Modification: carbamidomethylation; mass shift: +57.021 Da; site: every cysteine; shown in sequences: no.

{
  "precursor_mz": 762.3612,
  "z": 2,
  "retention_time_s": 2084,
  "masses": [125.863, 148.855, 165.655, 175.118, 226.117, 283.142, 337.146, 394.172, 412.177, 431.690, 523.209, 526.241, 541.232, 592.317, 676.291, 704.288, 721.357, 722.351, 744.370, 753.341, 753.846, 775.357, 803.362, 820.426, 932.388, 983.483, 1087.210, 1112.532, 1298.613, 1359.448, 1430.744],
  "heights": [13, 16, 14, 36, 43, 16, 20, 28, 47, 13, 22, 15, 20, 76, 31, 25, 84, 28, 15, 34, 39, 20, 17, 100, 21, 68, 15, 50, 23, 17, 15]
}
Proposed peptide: not identified
Neutral mass: 1522.708 Da

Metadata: Species: Caenorhabditis elegans. Protease for the digest: trypsin. Peptides were fragmented with HCD and the spectra were recorded on Orbitrap Exploris 480.